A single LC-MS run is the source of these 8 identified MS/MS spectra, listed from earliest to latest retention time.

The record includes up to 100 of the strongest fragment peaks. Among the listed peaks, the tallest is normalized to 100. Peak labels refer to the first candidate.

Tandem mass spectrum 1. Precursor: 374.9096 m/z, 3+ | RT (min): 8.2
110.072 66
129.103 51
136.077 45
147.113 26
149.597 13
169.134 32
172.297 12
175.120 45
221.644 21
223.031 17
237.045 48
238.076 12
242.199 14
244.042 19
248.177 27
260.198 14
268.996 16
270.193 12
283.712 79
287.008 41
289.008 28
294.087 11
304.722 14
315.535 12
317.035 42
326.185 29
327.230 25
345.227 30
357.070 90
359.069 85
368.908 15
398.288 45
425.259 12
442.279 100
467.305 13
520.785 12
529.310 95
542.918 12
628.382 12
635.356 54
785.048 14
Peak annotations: [(442.279, "y4"), (529.310, "y5"), (398.288, "b3"), (175.120, "y1"), (345.227, "y3"), (248.177, "b4^2+"), (221.644, "y4^2+"), (368.908, "p-18^3+"), (242.199, "a2"), (270.193, "b2"), (425.259, "y4-17"), (628.382, "y6")]
Top hit: RLKPVSPGLR
Confidence: very high
Close rivals: none close
Modified residues: none
Monoisotopic mass: 1121.7033 Da
Protein: Large ribosomal subunit protein uL2m (RML2, P32611)
Residues: 95-104

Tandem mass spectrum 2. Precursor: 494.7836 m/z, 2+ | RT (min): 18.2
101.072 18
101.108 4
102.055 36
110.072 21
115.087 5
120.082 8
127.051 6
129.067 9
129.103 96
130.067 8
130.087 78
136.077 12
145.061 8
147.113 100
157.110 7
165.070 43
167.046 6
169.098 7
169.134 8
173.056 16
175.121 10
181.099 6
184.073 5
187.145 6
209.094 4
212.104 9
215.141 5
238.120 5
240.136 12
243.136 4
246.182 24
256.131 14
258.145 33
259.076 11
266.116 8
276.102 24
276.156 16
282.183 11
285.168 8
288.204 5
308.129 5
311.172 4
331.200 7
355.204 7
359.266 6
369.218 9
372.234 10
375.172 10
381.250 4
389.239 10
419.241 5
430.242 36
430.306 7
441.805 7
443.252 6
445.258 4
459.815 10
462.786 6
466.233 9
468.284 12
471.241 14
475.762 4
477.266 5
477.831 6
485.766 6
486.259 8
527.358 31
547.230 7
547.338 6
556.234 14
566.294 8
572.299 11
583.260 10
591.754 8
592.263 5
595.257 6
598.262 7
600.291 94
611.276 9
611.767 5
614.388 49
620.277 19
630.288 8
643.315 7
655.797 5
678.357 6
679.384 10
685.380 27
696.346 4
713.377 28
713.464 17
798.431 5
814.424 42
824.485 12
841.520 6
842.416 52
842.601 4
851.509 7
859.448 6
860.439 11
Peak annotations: [(147.113, "y1"), (129.103, "y1-18"), (130.087, "y1-17"), (614.388, "y6"), (527.358, "y5"), (276.102, "b2"), (246.182, "y2"), (101.072, "immonium Q"), (713.464, "y7"), (256.131, "internal-SPA"), (824.485, "y8-17"), (282.183, "internal-PAI"), (259.076, "b2-17"), (679.384, "b7-64"), (375.172, "b3"), (369.218, "internal-SPAI"), (212.104, "b2-64"), (486.259, "p-17^2+"), (630.288, "b6"), (566.294, "b6-64"), (430.306, "y4"), (841.520, "y8"), (359.266, "y3"), (238.120, "internal-SPA-18"), (381.250, "internal-PAIV"), (101.108, "immonium K"), (311.172, "b3-64")]
Top hit: M[Oxidation]QVSPAIVK
Confidence: high
Close rivals: none close
Modified residues: oxidation on M1
Monoisotopic mass: 987.5423 Da
Protein: Protein SCM4 (SCM4, P32564)
Residues: 1-9
Further peaks fit a co-eluting peptide: RQWELEK (2+), giving y2 276.156, b2 285.168, y3 389.239, b4 600.291, b5 713.377, b6 842.416

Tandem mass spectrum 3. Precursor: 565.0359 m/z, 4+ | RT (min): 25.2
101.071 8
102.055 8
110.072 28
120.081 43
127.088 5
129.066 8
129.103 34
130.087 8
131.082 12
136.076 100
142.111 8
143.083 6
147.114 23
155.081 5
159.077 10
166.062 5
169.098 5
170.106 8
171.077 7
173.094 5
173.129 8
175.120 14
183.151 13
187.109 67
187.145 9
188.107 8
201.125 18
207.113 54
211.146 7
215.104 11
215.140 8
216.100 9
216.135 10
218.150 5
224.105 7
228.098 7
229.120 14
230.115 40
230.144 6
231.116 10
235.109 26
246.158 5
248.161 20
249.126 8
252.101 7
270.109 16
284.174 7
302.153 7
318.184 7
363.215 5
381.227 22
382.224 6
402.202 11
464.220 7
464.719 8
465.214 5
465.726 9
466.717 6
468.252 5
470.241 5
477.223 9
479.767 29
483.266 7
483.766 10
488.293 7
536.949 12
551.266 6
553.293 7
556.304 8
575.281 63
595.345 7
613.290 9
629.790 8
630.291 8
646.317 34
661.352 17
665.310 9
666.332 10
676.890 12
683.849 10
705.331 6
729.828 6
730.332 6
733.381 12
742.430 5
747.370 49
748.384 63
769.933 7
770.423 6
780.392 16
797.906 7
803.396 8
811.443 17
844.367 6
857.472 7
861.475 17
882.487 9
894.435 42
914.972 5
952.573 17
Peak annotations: [(187.109, "a2"), (120.081, "immonium F"), (129.103, "y1-18"), (110.072, "immonium H"), (147.114, "y1"), (381.227, "y3"), (952.573, "y8"), (676.890, "y12^2+"), (215.104, "b2"), (101.071, "immonium Q"), (130.087, "y1-17"), (102.055, "immonium E"), (284.174, "y2"), (742.430, "y6"), (363.215, "y3-18")]
Top hit: DVNTDSSGEGQSKPIFITPHK
Confidence: high
Close rivals: none close
Modified residues: none
Monoisotopic mass: 2256.1022 Da
Protein: Putative mitochondrial translation system component PET127 (PET127, P32606)
Residues: 227-247
Further peaks fit a co-eluting peptide: DGPLSTNVEAK (2+), giving y2 218.150, b3 270.109, y6 661.352, y7 748.384, y8 861.475

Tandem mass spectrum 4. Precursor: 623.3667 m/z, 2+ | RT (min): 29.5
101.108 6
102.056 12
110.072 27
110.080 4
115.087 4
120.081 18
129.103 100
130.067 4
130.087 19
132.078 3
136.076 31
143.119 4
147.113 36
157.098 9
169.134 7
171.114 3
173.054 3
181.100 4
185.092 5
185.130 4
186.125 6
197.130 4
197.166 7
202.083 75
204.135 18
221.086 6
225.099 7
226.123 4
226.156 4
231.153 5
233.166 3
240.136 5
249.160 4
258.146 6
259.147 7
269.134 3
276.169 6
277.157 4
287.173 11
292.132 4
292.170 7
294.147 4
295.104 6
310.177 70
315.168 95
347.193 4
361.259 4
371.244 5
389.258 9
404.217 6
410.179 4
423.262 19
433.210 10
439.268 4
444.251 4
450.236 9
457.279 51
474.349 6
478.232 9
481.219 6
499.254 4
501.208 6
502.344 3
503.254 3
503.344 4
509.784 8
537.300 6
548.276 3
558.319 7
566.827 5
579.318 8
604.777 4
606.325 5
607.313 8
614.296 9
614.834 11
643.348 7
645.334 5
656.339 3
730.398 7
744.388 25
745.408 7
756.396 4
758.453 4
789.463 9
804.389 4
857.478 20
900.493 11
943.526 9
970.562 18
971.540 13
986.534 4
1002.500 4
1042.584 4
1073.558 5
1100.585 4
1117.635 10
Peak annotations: [(129.103, "y1-18"), (457.279, "y5"), (147.113, "y1"), (744.388, "y8"), (857.478, "y9"), (130.087, "y1-17"), (120.081, "immonium F"), (204.135, "y2"), (970.562, "y10"), (102.056, "immonium E"), (1117.635, "y11"), (389.258, "b3"), (943.526, "b9"), (789.463, "b7"), (643.348, "y7"), (259.147, "b2-17"), (276.169, "b2"), (474.349, "a4"), (186.125, "y2-18"), (101.108, "a1"), (371.244, "b3-18"), (1100.585, "y11-17"), (1042.584, "b10"), (361.259, "a3"), (502.344, "b4")]
Top hit: KFIITGEPGVGK
Confidence: very high
Close rivals: none close
Modified residues: none
Monoisotopic mass: 1244.7129 Da
Protein: Small ribosomal subunit protein mS29 (RSM23, Q01163)
Residues: 145-156

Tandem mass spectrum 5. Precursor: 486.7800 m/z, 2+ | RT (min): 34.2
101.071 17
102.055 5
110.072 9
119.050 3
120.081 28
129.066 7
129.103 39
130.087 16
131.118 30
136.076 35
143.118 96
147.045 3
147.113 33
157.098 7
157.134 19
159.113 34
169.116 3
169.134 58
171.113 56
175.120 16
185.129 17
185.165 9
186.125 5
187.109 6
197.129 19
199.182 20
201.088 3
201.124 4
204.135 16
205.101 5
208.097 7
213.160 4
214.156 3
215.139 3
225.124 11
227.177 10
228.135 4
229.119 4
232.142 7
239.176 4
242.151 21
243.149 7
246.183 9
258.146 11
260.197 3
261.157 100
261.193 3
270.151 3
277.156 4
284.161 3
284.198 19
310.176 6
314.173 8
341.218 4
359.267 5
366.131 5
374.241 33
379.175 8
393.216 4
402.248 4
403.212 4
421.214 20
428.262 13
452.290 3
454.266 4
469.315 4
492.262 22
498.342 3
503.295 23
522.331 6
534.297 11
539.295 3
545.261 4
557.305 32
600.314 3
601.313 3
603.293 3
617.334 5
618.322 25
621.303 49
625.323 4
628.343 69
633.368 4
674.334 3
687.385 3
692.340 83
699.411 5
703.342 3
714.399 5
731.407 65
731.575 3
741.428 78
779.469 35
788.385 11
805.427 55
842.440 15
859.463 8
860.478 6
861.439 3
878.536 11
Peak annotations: [(731.407, "y6"), (618.322, "y5"), (503.295, "y4"), (242.151, "b2"), (101.071, "immonium Q"), (175.120, "y1"), (842.440, "y7-17"), (225.124, "b2-17"), (859.463, "y7"), (243.149, "y4-18^2+"), (402.248, "y3"), (214.156, "a2"), (600.314, "y5-18")]
Top hit: LQLDTNLR
Confidence: high
Close rivals: none close
Modified residues: none
Monoisotopic mass: 971.5400 Da
Protein: Mitochondrial RNA-splicing protein MRS4 (MRS4, P23500)
Residues: 148-155

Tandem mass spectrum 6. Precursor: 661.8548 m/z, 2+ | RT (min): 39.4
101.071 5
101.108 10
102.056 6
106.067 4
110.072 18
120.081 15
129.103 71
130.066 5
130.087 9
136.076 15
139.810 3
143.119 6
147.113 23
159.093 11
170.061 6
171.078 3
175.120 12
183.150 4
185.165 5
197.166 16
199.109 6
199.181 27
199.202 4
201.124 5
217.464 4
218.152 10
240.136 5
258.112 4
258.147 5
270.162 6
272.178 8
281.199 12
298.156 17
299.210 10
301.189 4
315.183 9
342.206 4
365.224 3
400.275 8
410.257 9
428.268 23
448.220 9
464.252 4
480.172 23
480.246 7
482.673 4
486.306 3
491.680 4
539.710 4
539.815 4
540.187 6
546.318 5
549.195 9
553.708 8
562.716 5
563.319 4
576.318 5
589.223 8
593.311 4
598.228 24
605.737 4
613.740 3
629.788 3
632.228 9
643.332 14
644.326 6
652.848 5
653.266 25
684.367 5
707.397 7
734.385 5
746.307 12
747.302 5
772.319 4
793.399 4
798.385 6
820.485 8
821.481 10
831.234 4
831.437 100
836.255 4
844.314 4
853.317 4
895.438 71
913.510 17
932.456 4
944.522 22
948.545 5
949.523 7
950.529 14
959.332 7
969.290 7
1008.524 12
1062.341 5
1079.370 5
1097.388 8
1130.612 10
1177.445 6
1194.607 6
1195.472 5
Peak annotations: [(831.437, "y7-64"), (895.438, "y7"), (428.268, "b3"), (944.522, "y8-64"), (298.156, "b2-17"), (136.076, "immonium Y"), (175.120, "y1"), (1008.524, "y8"), (159.093, "immonium W"), (1130.612, "y9-64"), (101.108, "a1"), (410.257, "b3-18"), (315.183, "b2"), (448.220, "y7^2+"), (400.275, "a3"), (798.385, "y6"), (102.056, "immonium E"), (1194.607, "y9"), (652.848, "p-18^2+"), (734.385, "y6-64")]
Top hit: KWIPYAELM[Oxidation]R
Confidence: very high
Close rivals: none close
Modified residues: oxidation on M9
Monoisotopic mass: 1321.6853 Da
Protein: 4-hydroxybenzoate polyprenyltransferase, mitochondrial (COQ2, P32378)
Residues: 79-88

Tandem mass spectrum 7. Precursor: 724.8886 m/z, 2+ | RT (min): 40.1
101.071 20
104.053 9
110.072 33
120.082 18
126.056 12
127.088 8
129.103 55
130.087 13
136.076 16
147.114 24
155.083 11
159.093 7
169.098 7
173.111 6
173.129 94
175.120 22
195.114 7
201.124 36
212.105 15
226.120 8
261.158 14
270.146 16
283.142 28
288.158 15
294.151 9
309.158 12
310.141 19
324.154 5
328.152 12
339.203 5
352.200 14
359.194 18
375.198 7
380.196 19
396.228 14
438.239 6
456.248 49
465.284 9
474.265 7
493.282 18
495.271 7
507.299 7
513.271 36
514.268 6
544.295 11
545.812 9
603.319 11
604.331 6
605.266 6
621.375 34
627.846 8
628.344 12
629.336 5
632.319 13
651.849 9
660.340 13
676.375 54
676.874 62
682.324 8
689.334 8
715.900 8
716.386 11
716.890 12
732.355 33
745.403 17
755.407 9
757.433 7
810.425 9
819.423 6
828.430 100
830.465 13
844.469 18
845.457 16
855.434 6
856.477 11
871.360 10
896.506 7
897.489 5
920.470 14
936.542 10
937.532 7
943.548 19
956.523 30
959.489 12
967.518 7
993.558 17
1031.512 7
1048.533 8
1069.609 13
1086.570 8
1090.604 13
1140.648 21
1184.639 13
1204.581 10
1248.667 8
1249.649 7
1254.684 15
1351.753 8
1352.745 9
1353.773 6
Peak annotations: [(173.129, "a2"), (129.103, "y1-18"), (201.124, "b2"), (110.072, "immonium H"), (147.114, "y1"), (101.071, "immonium Q"), (120.082, "immonium F"), (270.146, "b3-18"), (288.158, "b3"), (920.470, "y7"), (130.087, "y1-17"), (856.477, "y7-64"), (544.295, "y4"), (294.151, "y2"), (104.053, "immonium M"), (1048.533, "y8"), (1031.512, "y8-17"), (819.423, "y6")]
Top hit: TVSLQTFQHLM[Oxidation]K
Confidence: very high
Close rivals: none close
Modified residues: oxidation on M11
Monoisotopic mass: 1447.7493 Da
Protein: Iron-sulfur clusters transporter ATM1, mitochondrial (ATM1, P40416)
Residues: 189-200

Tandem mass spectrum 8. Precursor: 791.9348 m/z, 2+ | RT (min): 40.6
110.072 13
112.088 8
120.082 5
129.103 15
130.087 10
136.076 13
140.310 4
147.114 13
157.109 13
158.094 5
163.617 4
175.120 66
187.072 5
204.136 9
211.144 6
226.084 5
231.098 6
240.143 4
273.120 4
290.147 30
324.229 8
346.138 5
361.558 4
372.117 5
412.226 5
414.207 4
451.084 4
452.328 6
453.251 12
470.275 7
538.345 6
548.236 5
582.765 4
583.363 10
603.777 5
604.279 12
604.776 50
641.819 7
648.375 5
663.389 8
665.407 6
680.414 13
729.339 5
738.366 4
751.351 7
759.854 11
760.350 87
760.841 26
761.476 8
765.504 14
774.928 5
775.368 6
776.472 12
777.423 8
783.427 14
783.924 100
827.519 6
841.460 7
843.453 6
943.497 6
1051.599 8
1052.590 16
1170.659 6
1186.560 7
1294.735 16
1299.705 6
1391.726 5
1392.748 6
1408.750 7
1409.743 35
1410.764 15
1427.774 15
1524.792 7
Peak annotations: [(175.120, "y1"), (1409.743, "y12-17"), (290.147, "y2"), (783.427, "p-17^2+"), (157.109, "y1-18"), (112.088, "immonium R-17"), (1051.599, "b9"), (324.229, "internal-PLI"), (1408.750, "b12"), (841.460, "b7"), (943.497, "y8"), (158.094, "y1-17"), (1391.726, "b12-17"), (412.226, "b7-18^2+"), (273.120, "y2-17"), (414.207, "b3")]
Top hit: RQELLNSPLIEDR
Confidence: very high
Close rivals: none close
Modified residues: none
Monoisotopic mass: 1581.8475 Da
Protein: DNA-directed RNA polymerase, mitochondrial (RPO41, P13433)
Residues: 1275-1287

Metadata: Material from Saccharomyces cerevisiae was analysed. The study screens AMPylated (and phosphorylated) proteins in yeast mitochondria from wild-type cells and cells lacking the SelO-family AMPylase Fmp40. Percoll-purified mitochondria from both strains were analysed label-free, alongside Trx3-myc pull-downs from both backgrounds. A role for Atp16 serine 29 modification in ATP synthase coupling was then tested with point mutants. Sample details: material: mitochondria; genotype: fmp40 deletion; method: Orbitrap Exploris 480, DDA positive mode. Cleaved with trypsin. Ions fragmented via HCD.